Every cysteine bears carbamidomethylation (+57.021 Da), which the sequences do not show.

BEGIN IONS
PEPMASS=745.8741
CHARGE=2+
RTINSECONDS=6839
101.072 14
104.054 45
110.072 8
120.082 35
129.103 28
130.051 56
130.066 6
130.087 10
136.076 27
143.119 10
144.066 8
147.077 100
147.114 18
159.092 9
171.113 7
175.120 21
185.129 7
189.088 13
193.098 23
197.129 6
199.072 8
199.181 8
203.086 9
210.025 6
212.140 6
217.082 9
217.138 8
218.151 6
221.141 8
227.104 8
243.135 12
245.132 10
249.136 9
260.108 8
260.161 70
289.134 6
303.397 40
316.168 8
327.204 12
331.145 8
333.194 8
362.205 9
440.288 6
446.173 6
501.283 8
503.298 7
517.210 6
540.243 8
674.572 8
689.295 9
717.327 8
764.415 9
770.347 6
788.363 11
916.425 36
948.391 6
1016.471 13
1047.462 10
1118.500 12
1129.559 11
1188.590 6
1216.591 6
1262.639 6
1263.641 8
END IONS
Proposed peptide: VAMQDATAQMALLQ
Estimated probability: 0.99
Precursor mass error: +4.5 ppm
Explained intensity: 48%
Bonds covered: 8 of 13
Taxon: Drosophila melanogaster
Residues the ladder does not order: V1-A2, M3-T7
Peak labels: 147.077 -> y1, 260.161 -> y2, 171.113 -> b2, 717.327 -> b7, 788.363 -> b8, 916.425 -> b9, 1047.462 -> b10, 1118.500 -> b11, 130.051 -> y1-NH3, 243.135 -> y2-NH3, 770.347 -> b8-H2O, 143.119 -> a2, 185.129 -> internal AL, 203.086 -> internal AM, 260.108 -> internal MQ, 316.168 -> internal MAL, 331.145 -> internal AMQ, 446.173 -> internal AMQD, 101.072 -> Imm-Q, 104.054 -> Imm-M

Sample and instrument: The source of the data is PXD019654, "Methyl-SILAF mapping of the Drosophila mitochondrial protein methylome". This sample is of Drosophila melanogaster origin. Proteolysis: trypsin. Fragmentation type: HCD.